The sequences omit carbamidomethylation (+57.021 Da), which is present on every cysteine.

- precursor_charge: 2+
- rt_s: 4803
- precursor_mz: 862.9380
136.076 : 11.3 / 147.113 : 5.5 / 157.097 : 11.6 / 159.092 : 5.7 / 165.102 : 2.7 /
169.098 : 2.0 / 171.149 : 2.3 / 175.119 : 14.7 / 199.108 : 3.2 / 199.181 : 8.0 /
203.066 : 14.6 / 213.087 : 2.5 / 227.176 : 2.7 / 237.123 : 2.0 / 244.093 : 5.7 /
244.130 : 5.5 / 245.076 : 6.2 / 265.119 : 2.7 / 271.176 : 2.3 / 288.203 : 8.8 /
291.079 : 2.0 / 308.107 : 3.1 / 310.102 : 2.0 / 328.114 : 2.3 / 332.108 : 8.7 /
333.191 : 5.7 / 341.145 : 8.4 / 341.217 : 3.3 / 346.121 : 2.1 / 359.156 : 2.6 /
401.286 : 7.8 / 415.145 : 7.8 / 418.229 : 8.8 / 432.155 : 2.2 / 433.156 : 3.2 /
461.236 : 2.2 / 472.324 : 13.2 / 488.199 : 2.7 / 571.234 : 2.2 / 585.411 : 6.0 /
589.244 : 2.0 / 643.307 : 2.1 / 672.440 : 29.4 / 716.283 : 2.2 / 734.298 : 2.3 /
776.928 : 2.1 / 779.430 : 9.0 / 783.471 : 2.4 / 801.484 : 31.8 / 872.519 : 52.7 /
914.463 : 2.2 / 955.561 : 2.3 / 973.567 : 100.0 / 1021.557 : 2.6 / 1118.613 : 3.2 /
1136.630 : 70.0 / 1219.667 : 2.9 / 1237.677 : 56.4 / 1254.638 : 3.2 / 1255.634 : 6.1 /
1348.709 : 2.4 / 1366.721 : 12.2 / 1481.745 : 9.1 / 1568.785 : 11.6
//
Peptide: GVSDETYTAESIALIR
Chance of being right: 99%
Modifications: none; Chemical formula: C74H121N19O28; Bond coverage: 14 of 15; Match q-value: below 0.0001; From protein: Villin-2 (KK1_006290, A0A151U2W9); Protein's organism: Cajanus cajan; Observed mass: 1723.861 Da; Order not fixed by the main ion series: G1-V2
Annotation: y1 175.119, y2 288.203, y3 401.286, y4 472.324, y5 585.411, y6 672.440, y7 801.484, y8 872.519, y9 973.567, y10 1136.630, y11 1237.677, y12 1366.721, y13 1481.745, y14 1568.785, b2 157.097, b3 244.130, b4 359.156, b5 488.199, b6 589.244, y2-NH3 271.176, y7-H2O 783.471, y9-H2O 955.561, y10-H2O 1118.613, y11-H2O 1219.667, y12-H2O 1348.709, b4-H2O 341.145, b6-H2O 571.234, b7-H2O 734.298, int SD 203.066, int TY-CO 237.123, int DE 245.076, int TY 265.119, int DET-H2O 328.114, int SDE 332.108, int DET 346.121, int SDET 433.156, immonium Y 136.076
Likely interfering peptide: IINEPTAASLAYGFEK, charge 2, m/z 862.45; its peaks: y1 147.113, b2 227.176, b3 341.217, y5 643.307, y8 914.463, y12 1254.638

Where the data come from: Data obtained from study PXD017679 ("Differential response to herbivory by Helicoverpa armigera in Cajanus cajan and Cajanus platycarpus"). The sample was obtained from Cajanus cajan. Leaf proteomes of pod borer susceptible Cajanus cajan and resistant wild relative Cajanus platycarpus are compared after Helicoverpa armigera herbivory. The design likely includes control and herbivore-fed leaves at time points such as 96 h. Sample conditions: material: leaf. Protein digestion was performed with trypsin. Note that the instrument was Q Exactive HF.